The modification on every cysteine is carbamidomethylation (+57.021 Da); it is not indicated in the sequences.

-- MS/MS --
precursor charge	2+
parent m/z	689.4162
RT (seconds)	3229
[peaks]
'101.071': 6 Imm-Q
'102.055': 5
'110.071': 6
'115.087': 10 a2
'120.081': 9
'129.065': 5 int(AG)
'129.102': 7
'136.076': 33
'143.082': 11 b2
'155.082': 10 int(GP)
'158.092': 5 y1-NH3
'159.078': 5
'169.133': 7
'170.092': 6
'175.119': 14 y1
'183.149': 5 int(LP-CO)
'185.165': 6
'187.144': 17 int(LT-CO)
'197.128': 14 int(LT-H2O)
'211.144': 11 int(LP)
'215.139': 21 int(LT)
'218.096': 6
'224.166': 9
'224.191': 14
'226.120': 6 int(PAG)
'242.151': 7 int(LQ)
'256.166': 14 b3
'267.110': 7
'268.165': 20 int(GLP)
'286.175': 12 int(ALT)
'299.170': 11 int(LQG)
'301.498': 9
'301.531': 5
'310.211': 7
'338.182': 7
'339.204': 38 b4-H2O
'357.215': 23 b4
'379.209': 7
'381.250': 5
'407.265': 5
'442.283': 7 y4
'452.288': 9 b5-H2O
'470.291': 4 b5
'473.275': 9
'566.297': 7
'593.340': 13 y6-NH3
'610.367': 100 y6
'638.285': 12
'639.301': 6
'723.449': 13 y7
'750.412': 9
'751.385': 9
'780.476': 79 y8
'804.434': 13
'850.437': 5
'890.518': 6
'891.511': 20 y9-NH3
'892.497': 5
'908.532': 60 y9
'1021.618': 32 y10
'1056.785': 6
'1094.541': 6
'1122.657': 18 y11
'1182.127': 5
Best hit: AALTLQGLPAGPLR
Confidence: 99%
Modified residues: none
Theoretical neutral mass: 1376.8140 Da
Matched intensity: 70%
Bonds covered: 9 of 13
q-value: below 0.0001
Protein: 4-hydroxy-tetrahydrodipicolinate synthase (dapA, A0ABY6ICP1)
Species: Streptomyces peucetius

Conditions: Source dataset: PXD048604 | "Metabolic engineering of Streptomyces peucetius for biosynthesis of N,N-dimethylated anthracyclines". The sample was prepared from Streptomyces peucetius subsp. caesius. Peptides were generated by digestion with trypsin. Precursors were fragmented using HCD; instrument: Q Exactive HF.